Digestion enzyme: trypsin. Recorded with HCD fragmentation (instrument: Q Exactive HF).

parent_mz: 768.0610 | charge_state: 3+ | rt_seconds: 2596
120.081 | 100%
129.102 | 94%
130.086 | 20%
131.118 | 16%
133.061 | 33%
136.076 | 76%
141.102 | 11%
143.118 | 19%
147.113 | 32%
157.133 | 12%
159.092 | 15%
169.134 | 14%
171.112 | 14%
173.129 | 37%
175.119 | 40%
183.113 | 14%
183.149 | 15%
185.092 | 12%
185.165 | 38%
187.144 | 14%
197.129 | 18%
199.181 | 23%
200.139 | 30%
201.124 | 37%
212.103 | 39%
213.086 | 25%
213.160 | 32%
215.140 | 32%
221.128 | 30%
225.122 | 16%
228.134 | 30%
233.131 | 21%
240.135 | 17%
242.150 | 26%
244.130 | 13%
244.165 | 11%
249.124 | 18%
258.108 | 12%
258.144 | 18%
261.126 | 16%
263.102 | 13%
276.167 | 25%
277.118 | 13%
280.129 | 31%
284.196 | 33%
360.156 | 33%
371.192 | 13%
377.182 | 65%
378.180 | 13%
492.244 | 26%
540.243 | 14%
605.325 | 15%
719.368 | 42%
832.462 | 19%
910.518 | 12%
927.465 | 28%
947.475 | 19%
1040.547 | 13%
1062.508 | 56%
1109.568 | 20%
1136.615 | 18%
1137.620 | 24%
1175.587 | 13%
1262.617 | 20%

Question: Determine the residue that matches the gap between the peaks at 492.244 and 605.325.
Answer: The gap is 113.081, which matches leucine or isoleucine (L/I), residue mass 113.084.

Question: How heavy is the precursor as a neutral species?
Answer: Subtract 1.00728 from the m/z and multiply the result by 3: 2301.161 Da.

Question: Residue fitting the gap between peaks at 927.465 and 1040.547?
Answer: The interval measures 113.082 and matches leucine or isoleucine (L/I), residue mass 113.084.

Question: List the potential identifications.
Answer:
* GLRGPGTSSGGLSIDDINLSETR (prob. 99%)

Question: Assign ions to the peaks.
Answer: a2 = 143.12 | b2 = 171.11 | y1 = 175.12 | GPG internal = 212.10 | GGL internal = 228.13 | GLS-H2O internal = 240.14 | GLS internal = 258.14 | y2 = 276.17 | y4 = 492.24 | y5 = 605.33 | y6 = 719.37 | y7 = 832.46 | b11 = 927.47 | y8 = 947.48 | b12 = 1040.55 | y9 = 1062.51 | b13-H2O = 1109.57 | y10 = 1175.59 | y11 = 1262.62

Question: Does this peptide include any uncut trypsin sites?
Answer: 1 skipped, after R3.